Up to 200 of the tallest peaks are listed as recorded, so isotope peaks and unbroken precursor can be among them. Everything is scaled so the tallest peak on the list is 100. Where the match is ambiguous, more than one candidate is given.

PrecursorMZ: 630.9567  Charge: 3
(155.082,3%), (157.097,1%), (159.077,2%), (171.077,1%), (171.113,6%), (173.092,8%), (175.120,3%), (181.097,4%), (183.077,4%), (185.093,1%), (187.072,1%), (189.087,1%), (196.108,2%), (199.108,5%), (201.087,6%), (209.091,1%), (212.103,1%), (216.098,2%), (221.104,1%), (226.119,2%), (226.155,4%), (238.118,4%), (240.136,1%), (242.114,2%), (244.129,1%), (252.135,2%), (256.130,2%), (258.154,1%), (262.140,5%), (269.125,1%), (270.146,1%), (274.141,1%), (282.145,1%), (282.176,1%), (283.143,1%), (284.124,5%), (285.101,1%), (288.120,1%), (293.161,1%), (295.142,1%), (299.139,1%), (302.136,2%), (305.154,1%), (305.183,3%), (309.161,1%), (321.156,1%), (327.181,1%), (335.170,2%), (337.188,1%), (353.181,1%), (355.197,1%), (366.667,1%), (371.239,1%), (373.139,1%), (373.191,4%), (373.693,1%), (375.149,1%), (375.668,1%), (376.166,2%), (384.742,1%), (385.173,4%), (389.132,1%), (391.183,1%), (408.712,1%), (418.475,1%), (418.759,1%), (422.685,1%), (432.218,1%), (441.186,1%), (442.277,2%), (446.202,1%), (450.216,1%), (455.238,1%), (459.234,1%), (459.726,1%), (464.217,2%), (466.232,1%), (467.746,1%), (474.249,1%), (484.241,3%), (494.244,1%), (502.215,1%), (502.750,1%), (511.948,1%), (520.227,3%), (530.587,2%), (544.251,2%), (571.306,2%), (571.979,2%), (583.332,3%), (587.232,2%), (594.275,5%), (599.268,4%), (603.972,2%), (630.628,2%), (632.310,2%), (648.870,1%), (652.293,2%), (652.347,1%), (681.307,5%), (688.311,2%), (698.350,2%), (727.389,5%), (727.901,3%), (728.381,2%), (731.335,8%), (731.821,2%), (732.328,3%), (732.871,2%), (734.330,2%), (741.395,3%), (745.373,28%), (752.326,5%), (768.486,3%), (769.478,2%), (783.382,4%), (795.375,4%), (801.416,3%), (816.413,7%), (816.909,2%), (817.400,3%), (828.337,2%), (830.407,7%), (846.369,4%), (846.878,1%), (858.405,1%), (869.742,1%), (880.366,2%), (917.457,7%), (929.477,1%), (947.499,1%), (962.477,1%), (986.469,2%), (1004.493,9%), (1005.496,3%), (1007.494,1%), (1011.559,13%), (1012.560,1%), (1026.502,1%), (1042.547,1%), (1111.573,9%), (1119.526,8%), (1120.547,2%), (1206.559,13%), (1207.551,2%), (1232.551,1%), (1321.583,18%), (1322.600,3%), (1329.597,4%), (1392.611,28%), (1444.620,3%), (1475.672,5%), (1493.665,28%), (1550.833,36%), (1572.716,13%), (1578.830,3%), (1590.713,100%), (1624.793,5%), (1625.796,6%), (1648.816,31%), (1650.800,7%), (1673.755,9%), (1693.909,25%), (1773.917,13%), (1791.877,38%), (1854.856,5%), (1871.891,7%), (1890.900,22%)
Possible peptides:
1. EATPTADSNSTAPKEEDK - 90%
PTMs: none; Molecular formula: C76H123N21O35; Monoisotopic mass: 1889.8490 Da; Precursor mass error: -0.4 ppm; Intensity explained: 18%; Bonds covered: 9 of 17; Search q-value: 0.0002; Measured neutral mass: 1889.848 Da; Order not shown by the fragments: E1-A2, P4-N9, P13-K14, D17-K18
Fragment assignments:
mz,ion
262.140,y2
391.183,y3
520.227,y4
745.373,y6
373.191,y6(2+)
816.413,y7
408.712,y7(2+)
917.457,y8
459.234,y8(2+)
1004.493,y9
502.750,y9(2+)
795.375,y15(2+)
201.087,b2
302.136,b3
244.129,y2-H2O
502.215,y4-H2O
594.275,y11-H2O(2+)
652.293,y12-NH3(2+)
1475.672,y14-NH3
1572.716,y15-NH3
1673.755,y16-NH3
183.077,b2-H2O
284.124,b3-H2O
173.092,a2
274.141,a3
373.693,y6(2+) 13C
1005.496,y9 13C

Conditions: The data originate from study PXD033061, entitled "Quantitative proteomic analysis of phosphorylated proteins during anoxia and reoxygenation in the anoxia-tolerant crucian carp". Sample origin: Carassius carassius. Sample details: material: brain; extract: phosphopeptides (TiO2 enrichment). Digested with trypsin. Mass spectrometer: Q Exactive.